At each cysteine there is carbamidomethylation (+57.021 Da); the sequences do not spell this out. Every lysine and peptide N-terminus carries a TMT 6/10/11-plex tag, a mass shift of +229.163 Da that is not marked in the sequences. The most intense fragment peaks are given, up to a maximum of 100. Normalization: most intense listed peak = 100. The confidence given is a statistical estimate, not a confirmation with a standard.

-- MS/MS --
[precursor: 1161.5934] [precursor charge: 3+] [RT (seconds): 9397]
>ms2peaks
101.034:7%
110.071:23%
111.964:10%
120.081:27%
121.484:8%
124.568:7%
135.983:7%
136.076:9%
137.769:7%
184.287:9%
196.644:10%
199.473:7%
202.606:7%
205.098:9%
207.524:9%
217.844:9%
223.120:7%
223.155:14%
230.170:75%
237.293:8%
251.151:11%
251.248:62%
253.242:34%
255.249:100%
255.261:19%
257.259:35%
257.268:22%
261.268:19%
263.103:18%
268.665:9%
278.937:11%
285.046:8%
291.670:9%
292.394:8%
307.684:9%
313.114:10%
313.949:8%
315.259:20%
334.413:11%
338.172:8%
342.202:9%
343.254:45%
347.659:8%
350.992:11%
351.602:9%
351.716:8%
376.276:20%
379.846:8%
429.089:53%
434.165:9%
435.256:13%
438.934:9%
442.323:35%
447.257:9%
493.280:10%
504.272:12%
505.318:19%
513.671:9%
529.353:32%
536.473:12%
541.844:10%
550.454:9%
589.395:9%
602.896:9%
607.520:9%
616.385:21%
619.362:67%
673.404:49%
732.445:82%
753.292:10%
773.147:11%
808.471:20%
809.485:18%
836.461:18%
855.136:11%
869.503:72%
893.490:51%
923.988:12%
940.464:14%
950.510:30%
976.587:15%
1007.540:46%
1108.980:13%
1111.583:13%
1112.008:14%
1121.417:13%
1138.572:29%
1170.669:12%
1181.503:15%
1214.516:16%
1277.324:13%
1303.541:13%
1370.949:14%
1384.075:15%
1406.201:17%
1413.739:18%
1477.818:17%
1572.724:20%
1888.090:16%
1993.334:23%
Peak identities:
y1: 376.276
y2: 505.318
y3: 619.362
y4: 732.445
y5: 869.503
y5 2+: 435.256
y8: 1170.669
y10: 1413.739
b1: 343.254
b2: 442.323
b3: 529.353
b4: 616.385
b5: 673.404
b6: 836.461
b7: 893.490
b8: 950.510
b9: 1007.540
b10: 1138.572
a1: 315.259
a6: 808.471
imm(H): 110.071
imm(F): 120.081
imm(Y): 136.076
cleaved tag: 230.170
Proposed peptides:
1) IVSSGYGGGMGGGFDLSNALDQSTIHLNEK (99%)
Mods: only the fixed ones; Chemical formula: C145[13C]8H242N38[15N]2O50S; Bond coverage: 17 of 29; Stretches of unproven order: G11-L20, D21-Q22, S23-I25

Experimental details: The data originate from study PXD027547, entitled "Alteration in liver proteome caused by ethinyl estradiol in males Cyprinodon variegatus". Biological source: Cyprinodon variegatus. Experimental condition: run type: fraction series; material: liver; sex: male; TMT mix: 5 ethinyl estradiol 100 ng/L pools and 5 solvent control (DMSO) pools; time: 7 days exposure. The peptides result from digestion with trypsin. The instrument was LTQ Orbitrap Elite.